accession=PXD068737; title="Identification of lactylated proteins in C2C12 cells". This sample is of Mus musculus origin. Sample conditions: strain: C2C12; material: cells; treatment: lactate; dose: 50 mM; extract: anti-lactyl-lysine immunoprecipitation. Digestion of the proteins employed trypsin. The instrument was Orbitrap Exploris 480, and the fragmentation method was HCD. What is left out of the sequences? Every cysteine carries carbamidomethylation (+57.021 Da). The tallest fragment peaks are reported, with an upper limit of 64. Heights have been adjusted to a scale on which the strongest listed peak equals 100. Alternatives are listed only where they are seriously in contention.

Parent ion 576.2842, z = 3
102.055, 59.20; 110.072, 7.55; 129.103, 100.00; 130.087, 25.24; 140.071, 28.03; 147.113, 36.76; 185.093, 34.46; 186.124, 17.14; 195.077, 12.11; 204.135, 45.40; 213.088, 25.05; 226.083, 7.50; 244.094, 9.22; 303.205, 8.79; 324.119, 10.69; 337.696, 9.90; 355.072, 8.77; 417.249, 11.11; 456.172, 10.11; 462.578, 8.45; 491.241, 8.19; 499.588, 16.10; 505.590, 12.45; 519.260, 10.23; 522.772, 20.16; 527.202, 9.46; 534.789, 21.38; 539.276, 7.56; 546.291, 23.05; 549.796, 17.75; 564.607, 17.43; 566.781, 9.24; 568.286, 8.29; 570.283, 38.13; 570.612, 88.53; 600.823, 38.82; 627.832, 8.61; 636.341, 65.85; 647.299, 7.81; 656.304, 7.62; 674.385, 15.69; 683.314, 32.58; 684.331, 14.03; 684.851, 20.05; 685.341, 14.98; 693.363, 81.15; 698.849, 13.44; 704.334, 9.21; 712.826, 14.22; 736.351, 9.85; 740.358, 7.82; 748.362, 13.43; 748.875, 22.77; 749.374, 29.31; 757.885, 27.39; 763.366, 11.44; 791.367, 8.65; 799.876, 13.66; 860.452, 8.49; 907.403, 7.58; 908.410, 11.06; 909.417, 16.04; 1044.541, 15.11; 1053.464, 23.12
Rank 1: [Gln->pyro-Glu]-QTENARPSGEKENVGK
Confidence: 99%
Intensity explained: 76%; Precursor neutral mass: 1725.831 Da; Order not shown by the fragments: P7-S8, G9-E10
Peak identities: 129.10 y1-H2O | 570.61 precursor-NH3+++ | 693.36 y13++ | 636.34 y12++ | 102.06 imm(E) | 204.14 y2 | 600.82 y11++ | 570.28 precursor-H2O+++ | 147.11 y1 | 185.09 a2 | 683.31 b6 | 749.37 y14-NH3++ | 757.89 y14++ | 130.09 y1-NH3 | 213.09 b2 | 1053.46 b10 | 546.29 y5 | 748.88 y14-H2O++ | 522.77 y10++ | 684.85 y13-NH3++ | 186.12 y2-H2O | 674.39 y6 | 1044.54 y10 | 712.83 b13++ | 505.59 y14+++ | 195.08 b2-H2O | 417.25 y4 | 324.12 b3-H2O | 456.17 b4 | 337.70 y6++ | 244.09 internal EN | 303.21 y3 | 627.83 y12-NH3++ | 860.45 y8 | 462.58 y13+++ | 907.40 b9-NH3 | 539.28 y15+++ | 226.08 internal EN-H2O